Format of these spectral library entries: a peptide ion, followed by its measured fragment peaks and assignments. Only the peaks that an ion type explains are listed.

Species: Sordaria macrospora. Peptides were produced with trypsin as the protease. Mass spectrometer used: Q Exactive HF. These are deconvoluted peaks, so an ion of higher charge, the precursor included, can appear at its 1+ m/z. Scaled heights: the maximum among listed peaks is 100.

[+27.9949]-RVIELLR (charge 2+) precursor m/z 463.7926
BEGIN PEAKS
1. 72.082 = 11 = immonium V
2. 86.097 = 25 = immonium L/I
3. 112.087 = 1 = immonium R-NH3
4. 158.093 = 3 = y1-NH3
5. 175.119 = 16 = y1
6. 185.104 = 2 = b1
7. 271.174 = 2 = y2-NH3
8. 288.203 = 13 = y2
9. 401.286 = 3 = y3
10. 454.793 = 2 = precursor-H2O^2+
11. 526.300 = 4 = b4
12. 530.330 = 4 = y4
13. 639.385 = 5 = b5
14. 724.471 = 1 = y6-H2O
15. 752.466 = 2 = b6
16. 926.580 = 100 = precursor
END PEAKS
Estimated confidence: 0.85

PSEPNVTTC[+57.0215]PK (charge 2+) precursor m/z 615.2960
BEGIN PEAKS
1. 102.055 = 8 = immonium E
2. 129.102 = 42 = y1-H2O
3. 130.086 = 15 = y1-NH3
4. 147.113 = 22 = y1
5. 157.097 = 7 = a2
6. 167.081 = 15 = b2-H2O
7. 185.092 = 15 = b2
8. 226.155 = 16 = y2-H2O
9. 244.166 = 100 = y2
10. 296.123 = 18 = b3-H2O
11. 314.133 = 6 = b3
12. 458.733 = 6 = y8^2+
13. 606.295 = 18 = y5
14. 916.450 = 39 = y8
15. 1132.531 = 6 = y10
END PEAKS
Estimated confidence: 0.99

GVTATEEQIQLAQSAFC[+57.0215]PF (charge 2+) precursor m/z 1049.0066
BEGIN PEAKS
1. 201.123 = 4 = internal VT
2. 240.134 = 3 = b3-H2O
3. 242.150 = 3 = internal QI
4. 258.091 = 3 = internal C[+57.0215]P
5. 258.145 = 3 = b3
6. 263.139 = 100 = y2
7. 308.107 = 4 = internal FC[+57.0215]
8. 311.172 = 3 = b4-H2O
9. 313.186 = 3 = internal QLA
10. 360.138 = 3 = internal TEE
11. 379.146 = 4 = internal AFC[+57.0215]
12. 405.159 = 9 = y3-H2O
13. 423.170 = 34 = y3
14. 466.178 = 3 = internal SAFC[+57.0215]
15. 541.264 = 4 = b6-H2O
16. 670.307 = 5 = b7-H2O
17. 688.319 = 6 = b7
18. 798.363 = 4 = b8-H2O
19. 816.371 = 9 = b8
20. 911.440 = 5 = b9-H2O
21. 929.456 = 14 = b9
22. 1040.505 = 8 = y9
23. 1057.509 = 9 = b10
24. 1170.605 = 7 = b11
25. 1241.639 = 5 = b12
END PEAKS
Estimated confidence: 0.99

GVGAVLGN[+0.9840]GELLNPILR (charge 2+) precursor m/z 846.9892
BEGIN PEAKS
1. 129.103 = 5 = a2
2. 157.097 = 4 = b2
3. 175.119 = 5 = y1
4. 183.150 = 2 = internal PI-CO
5. 185.165 = 3 = internal VL-CO
6. 200.141 = 2 = internal LN-CO
7. 211.144 = 2 = internal PI
8. 213.161 = 2 = internal VL
9. 214.119 = 13 = b3
10. 228.135 = 11 = internal LN
11. 257.161 = 15 = a4
12. 285.156 = 34 = b4
13. 288.202 = 3 = y2
14. 324.230 = 2 = internal PIL
15. 327.203 = 1 = internal VGAV
16. 341.219 = 2 = internal LLN
17. 356.230 = 16 = a5
18. 384.225 = 12 = b5
19. 469.313 = 7 = a6
20. 479.298 = 2 = b6-H2O
21. 481.316 = 2 = y4-NH3
22. 497.308 = 2 = b6
23. 498.341 = 16 = y4
24. 598.835 = 1 = y11^2+
25. 612.383 = 13 = y5
26. 725.468 = 9 = y6
27. 838.555 = 10 = y7
28. 967.601 = 5 = y8
29. 1024.618 = 28 = y9
30. 1139.642 = 27 = y10
31. 1178.659 = 3 = y11-H2O
32. 1196.665 = 100 = y11
33. 1292.717 = 2 = y12-NH3
34. 1309.749 = 67 = y12
35. 1408.815 = 15 = y13
END PEAKS
Estimated confidence: 0.99